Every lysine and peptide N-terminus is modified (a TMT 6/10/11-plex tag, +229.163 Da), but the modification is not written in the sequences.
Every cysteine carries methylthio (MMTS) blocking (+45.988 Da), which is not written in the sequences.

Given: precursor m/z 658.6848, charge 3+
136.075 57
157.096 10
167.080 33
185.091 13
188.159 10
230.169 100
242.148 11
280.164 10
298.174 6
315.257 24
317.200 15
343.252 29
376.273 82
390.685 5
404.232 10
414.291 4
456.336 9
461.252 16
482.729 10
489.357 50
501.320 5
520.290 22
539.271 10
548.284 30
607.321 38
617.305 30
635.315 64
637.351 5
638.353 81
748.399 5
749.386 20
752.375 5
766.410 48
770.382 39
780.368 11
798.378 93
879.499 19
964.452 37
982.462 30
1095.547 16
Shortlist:
* SSGSSYPSLLQCLK	99%
PTMs: only the fixed ones; Formula: C80[13C]8H146N18[15N]2O26S2; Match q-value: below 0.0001; Protein: Trypsin (P00761); Position in protein: 134-147; Neutral mass: 1973.033 Da; Stretches of unproven order: P7-S8
Annotation: imm Y = 136.075; internal PS-CO = 157.096; internal PS-H2O = 167.080; internal PS = 185.091; tag ion = 230.169; internal LQ = 242.148; internal PSL-H2O = 280.164; internal PSL = 298.174; b1 = 317.200; y1 = 376.273; b2 = 404.232; b3 = 461.252; y2 = 489.357; a4 = 520.290; b4 = 548.284; a5 = 607.321; b5-H2O = 617.305; b5 = 635.315; y3 = 638.353; y4-H2O = 748.399; y4-NH3 = 749.386; y4 = 766.410; a6 = 770.382; b6-H2O = 780.368; b6 = 798.378; y5 = 879.499; b8-H2O = 964.452; b8 = 982.462; b9 = 1095.547

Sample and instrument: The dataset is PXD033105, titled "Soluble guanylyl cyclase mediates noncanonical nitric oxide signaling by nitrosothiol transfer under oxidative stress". The study covers Mus musculus and Rattus norvegicus. Protein digestion was performed with trypsin. The mass spectrometer used for acquisition was Q Exactive HF.